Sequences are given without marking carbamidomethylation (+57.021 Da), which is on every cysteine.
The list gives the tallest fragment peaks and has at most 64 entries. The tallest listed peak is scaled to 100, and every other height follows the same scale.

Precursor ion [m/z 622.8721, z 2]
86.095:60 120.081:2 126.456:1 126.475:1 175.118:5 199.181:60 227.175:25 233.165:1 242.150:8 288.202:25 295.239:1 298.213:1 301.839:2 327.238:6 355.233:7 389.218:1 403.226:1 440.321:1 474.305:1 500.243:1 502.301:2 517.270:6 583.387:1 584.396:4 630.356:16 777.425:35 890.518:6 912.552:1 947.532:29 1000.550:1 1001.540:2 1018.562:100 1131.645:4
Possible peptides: {"IIAGLFLNDLR": 0.99}
Modifications: none
Calculated mass: 1243.7289 Da
Precursor error: +0.6 ppm
Intensity explained: 96%
Bonds covered: 10 of 10
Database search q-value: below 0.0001
Protein match: Kinase (SMACR_01035, A0A8S8ZUU4)
Taxon: Sordaria macrospora
Peak identities:
175.118 → y1
288.202 → y2
403.226 → y3
517.270 → y4
630.356 → y5
777.425 → y6
389.218 → y6++
890.518 → y7
947.532 → y8
1018.562 → y9
1131.645 → y10
227.175 → b2
298.213 → b3
355.233 → b4
500.243 → y4-NH3
1000.550 → y9-H2O
1001.540 → y9-NH3
199.181 → a2
327.238 → a4
242.150 → int IAG
86.095 → immonium L/I
120.081 → immonium F

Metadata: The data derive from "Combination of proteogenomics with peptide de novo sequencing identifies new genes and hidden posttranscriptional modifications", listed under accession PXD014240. Species sampled: Sordaria macrospora. The sample: strain: R19027 (wild type); genotype: wild type; genome: PRJNA391581; material: mycelium; time: 7 days; medium: BMM liquid medium; method: trypsin digestion, pH 8. Digestion enzyme: trypsin.